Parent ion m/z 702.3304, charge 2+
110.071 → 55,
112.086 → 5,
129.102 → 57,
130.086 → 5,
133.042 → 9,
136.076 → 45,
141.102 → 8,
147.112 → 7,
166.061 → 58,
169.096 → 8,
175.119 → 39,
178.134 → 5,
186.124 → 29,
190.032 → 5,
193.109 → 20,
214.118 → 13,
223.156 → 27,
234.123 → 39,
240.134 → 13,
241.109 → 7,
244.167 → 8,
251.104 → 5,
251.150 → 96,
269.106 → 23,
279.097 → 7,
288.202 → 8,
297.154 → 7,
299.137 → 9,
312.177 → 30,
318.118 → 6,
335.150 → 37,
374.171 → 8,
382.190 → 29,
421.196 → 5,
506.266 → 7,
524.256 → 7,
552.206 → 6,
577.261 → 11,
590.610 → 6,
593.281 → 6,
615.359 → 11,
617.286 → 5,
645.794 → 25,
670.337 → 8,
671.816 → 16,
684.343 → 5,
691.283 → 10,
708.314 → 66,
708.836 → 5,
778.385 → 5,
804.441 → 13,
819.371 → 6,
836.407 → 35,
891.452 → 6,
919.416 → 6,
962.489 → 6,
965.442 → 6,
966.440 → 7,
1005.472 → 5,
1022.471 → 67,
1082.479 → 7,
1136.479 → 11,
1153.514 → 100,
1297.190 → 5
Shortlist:
  IHMGEKPFEC[+57.0215]R - firm
Precursor error: -1.7 ppm; Explained intensity: 55%; Cleavages seen: 8 of 10; Neutral mass: 1402.646 Da; Stretches of unproven order: P7-E9
What each peak is: y1 (175.119), y2 (335.150), y5 (708.314), y6 (836.407), y7 (965.442), y8 (1022.471), y9 (1153.514), y9++ (577.261), y10++ (645.794), b2 (251.150), b3 (382.190), y5-NH3 (691.283), y9-NH3 (1136.479), a2 (223.156), internal HM-CO (241.109), internal HM (269.106), internal PFE (374.171), H immonium (110.071), R-NH3 immonium (112.086), C(cam) immonium (133.042), y7 13C (966.440)

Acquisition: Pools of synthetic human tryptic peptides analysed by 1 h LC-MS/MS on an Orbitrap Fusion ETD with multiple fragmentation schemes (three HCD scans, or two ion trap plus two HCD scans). Conditions of this sample: run type: standard. The spectra were recorded with HCD fragmentation. Material: synthetic peptides.